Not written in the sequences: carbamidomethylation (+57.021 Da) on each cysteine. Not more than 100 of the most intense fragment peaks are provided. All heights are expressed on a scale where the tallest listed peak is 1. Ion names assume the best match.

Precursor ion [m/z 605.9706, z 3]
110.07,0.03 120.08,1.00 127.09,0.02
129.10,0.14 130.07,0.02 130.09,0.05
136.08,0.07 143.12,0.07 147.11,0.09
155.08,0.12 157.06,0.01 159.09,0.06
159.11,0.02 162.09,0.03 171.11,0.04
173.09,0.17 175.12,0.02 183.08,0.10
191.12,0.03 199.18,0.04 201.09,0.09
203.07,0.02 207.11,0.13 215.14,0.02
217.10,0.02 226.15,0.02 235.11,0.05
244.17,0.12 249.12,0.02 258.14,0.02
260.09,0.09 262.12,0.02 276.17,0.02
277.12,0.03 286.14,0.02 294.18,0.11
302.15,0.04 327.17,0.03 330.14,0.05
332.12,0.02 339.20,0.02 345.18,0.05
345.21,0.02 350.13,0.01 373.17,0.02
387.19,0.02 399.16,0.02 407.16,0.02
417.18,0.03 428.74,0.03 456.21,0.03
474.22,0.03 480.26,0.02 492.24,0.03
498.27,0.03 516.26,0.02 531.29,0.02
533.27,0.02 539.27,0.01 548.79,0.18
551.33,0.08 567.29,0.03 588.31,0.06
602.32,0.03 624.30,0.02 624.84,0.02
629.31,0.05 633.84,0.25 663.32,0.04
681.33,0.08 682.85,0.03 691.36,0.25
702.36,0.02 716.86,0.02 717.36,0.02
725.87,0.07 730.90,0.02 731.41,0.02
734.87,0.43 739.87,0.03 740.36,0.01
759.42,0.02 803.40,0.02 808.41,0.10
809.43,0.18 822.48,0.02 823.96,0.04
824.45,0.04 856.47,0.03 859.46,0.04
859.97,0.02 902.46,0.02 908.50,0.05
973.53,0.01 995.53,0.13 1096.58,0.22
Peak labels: 147.11 y1 | 294.18 y2 | 480.26 y3 | 567.29 y4 | 681.33 y5 | 809.43 y6 | 908.50 y7 | 995.53 y8 | 498.27 y8++ | 1096.58 y9 | 548.79 y9++ | 633.84 y11++ | 691.36 y12++ | 734.87 y13++ | 808.41 y14++ | 539.27 y14+++ | 201.09 b2 | 129.10 y1-H2O | 130.09 y1-NH3 | 276.17 y2-H2O | 663.32 y5-H2O | 624.84 y11-H2O++ | 725.87 y13-H2O++ | 183.08 b2-H2O | 330.14 b3-H2O | 417.18 b4-H2O | 173.09 a2 | 143.12 int. GI-CO | 171.11 int. GI | 203.07 int. SD | 207.11 int. FS-CO | 215.14 int. IT | 217.10 int. FS-H2O | 235.11 int. FS | 260.09 int. SDG | 286.14 int. DGI | 332.12 int. FSD-H2O | 350.13 int. FSD | 373.17 int. SDGI | 387.19 int. DGIT | 407.16 int. FSDG | 120.08 F immonium | 159.09 W immonium
Hits:
* EAFSDGITSVKNSWFK (99%)
Chemical formula: C83H122N20O26 | Calculated monoisotopic mass: 1814.8839 Da | Backbone bonds with an ion: 13 of 15 | Source protein: Asparagine synthetase [glutamine-hydrolyzing] (ASNS, P08243) | Residues: 468-483 | Organism: Homo sapiens | Precursor neutral mass: 1814.890 Da

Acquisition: Sample organism: Homo sapiens. Digestion enzyme: trypsin. Precursor fragmentation: HCD.